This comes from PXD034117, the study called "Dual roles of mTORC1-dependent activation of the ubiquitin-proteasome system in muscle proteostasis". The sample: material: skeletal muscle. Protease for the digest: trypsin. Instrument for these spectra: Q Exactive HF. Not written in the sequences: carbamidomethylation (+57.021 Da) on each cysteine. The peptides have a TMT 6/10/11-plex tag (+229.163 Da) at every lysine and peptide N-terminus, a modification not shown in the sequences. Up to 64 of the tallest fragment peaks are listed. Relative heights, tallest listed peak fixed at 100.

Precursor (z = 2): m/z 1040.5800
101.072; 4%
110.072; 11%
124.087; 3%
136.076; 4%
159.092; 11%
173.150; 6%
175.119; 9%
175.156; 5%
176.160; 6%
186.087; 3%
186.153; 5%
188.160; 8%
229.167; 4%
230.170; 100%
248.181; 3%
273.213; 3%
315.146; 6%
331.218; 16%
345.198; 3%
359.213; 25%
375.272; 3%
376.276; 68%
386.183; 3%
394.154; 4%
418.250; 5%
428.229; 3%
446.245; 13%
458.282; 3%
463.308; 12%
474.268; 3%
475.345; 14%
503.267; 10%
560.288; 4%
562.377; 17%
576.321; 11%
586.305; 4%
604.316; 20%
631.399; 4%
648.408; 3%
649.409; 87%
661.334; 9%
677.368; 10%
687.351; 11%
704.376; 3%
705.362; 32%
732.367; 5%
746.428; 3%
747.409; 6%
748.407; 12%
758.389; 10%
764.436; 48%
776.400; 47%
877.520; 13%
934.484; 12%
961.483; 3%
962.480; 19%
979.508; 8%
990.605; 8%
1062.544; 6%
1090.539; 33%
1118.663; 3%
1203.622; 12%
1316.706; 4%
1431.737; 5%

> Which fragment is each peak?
[(101.072, "imm Q"), (159.092, "imm W"), (230.170, "cleaved tag"), (315.146, "WQ internal"), (331.218, "a1"), (359.213, "b1"), (376.276, "y1"), (386.183, "AWQ internal"), (418.250, "a2"), (428.229, "WQL internal"), (446.245, "b2"), (475.345, "y2"), (503.267, "b3"), (562.377, "y3"), (576.321, "a4"), (586.305, "b4-H2O"), (604.316, "b4"), (631.399, "y4-H2O"), (649.409, "y4"), (677.368, "a5"), (687.351, "b5-H2O"), (705.362, "b5"), (746.428, "y5-H2O"), (747.409, "y5-NH3"), (748.407, "a6"), (758.389, "b6-H2O"), (764.436, "y5"), (776.400, "b6"), (877.520, "y6"), (934.484, "a7"), (962.480, "b7"), (990.605, "y7"), (1062.544, "a8"), (1090.539, "b8"), (1118.663, "y8"), (1203.622, "b9"), (1316.706, "b10"), (1431.737, "b11")]

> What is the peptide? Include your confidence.
  ESGTTAWQLIN[Deamidated]SSVK 99%

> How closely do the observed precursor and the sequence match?
Theory gives m/z 1040.5700; the error is then +9.6 ppm.

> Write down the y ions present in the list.
y1, y2, y3, y4, y5, y6, y7 and y8.